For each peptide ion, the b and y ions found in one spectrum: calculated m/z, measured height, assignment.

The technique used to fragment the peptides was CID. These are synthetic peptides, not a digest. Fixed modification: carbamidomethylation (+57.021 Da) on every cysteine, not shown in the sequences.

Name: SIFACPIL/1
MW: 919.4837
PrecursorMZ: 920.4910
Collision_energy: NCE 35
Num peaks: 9
342.239 39 y3+
348.192 9 b3+
419.229 16 b4+
502.269 62 y4+
573.307 19 y5+
579.260 100 b5+
676.312 13 b6+
720.375 42 y6+
789.396 86 b7+

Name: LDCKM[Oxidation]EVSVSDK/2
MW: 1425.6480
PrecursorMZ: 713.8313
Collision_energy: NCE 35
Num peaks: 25
262.140 4 y2+
349.172 9 y3+
389.149 5 b3+
448.240 4 y4+
455.713 1 y8++
517.244 4 b4+
519.760 4 y9++
535.272 17 y5+
539.749 3 b9++
583.265 1 b10++
599.776 100 y10++
634.341 9 y6+
640.779 5 b11++
657.289 12 y11++
664.279 7 b5+
763.383 7 y7+
793.322 3 b6+
892.390 11 b7+
910.419 17 y8+
979.422 2 b8+
1038.514 3 y9+
1078.491 4 b9+
1165.523 2 b10+
1198.544 1 y10+
1280.550 6 b11+

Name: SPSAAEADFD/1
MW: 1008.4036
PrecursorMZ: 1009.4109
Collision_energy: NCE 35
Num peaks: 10
396.140 4 y3+
414.198 5 b5+
543.241 18 b6+
596.220 20 y5+
614.278 21 b7+
667.257 6 y6+
729.305 66 b8+
738.294 6 y7+
825.326 5 y8+
876.373 100 b9+

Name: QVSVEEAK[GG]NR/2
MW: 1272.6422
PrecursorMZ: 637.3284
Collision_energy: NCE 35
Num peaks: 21
228.134 13 b2+
289.162 30 y2+
315.166 5 b3+
414.235 3 b4+
430.715 5 y6++
480.249 11 y7++
493.251 1 b8++
523.765 38 y8++
531.300 49 y3+
543.277 8 b5+
550.273 2 b9++
573.299 8 y9++
602.337 60 y4+
672.320 6 b6+
731.379 68 y5+
743.357 6 b7+
860.422 100 y6+
959.490 14 y7+
985.495 8 b8+
1046.522 81 y8+
1099.538 4 b9+